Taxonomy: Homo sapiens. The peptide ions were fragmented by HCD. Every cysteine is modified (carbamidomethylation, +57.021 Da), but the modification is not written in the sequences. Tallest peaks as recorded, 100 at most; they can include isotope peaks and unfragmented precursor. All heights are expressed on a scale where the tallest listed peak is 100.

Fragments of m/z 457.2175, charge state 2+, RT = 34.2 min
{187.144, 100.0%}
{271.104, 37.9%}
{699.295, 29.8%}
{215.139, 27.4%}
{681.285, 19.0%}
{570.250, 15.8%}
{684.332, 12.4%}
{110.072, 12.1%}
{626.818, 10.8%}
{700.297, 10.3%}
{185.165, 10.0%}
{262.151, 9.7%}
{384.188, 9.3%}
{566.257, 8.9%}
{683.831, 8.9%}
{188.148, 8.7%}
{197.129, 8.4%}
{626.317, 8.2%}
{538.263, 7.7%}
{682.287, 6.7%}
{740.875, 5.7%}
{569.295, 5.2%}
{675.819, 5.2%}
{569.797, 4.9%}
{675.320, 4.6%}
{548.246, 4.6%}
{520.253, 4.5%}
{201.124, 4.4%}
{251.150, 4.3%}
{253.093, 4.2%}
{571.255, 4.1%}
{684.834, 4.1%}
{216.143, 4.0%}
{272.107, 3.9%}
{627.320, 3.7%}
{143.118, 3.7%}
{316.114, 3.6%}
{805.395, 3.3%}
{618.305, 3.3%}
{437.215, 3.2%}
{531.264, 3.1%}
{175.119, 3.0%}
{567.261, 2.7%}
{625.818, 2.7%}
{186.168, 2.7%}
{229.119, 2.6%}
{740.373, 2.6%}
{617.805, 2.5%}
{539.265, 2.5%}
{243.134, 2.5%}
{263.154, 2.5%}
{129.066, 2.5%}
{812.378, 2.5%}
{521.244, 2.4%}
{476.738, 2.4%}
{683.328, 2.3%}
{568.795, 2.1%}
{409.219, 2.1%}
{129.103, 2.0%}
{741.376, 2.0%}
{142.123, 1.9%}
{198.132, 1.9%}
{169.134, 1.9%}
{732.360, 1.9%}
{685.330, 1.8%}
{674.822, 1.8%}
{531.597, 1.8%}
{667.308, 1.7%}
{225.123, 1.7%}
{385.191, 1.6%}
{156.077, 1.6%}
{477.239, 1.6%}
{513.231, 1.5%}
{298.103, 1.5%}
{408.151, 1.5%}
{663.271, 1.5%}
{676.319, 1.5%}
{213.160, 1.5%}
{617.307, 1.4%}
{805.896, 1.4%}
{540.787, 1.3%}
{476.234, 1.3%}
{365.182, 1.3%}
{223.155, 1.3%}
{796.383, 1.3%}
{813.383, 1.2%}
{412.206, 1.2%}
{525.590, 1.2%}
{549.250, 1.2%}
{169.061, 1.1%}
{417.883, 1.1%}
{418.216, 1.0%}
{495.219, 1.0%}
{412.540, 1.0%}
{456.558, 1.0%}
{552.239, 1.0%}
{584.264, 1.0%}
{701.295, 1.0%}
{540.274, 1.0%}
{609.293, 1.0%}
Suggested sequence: TLEGELHD
Probability: 0.99
Could also be: none in contention
Modified residues: none
Formula: C38H60N10O16
From protein: Prelamin-A/C (LMNA, P02545)
Protein positions: 157-164
Species: Homo sapiens
Order not shown by the fragments: H7-D8
Matched peaks:
271.104 → y2
384.188 → y3
513.231 → y4
570.250 → y5
699.295 → y6
812.378 → y7
215.139 → b2
253.093 → y2-H2O
495.219 → y4-H2O
552.239 → y5-H2O
681.285 → y6-H2O
197.129 → b2-H2O
187.144 → a2
223.155 → int(LH-CO)
225.123 → int(LE-H2O)
243.134 → int(LE)
251.150 → int(LH)
298.103 → int(EGE-H2O)
316.114 → int(EGE)
437.215 → int(GELH)
110.072 → Imm-H
188.148 → a2+i
198.132 → b2-H2O+i
216.143 → b2+i
272.107 → y2+i
385.191 → y3+i
571.255 → y5+i
682.287 → y6-H2O+i
700.297 → y6+i
701.295 → y6+2i
813.383 → y7+i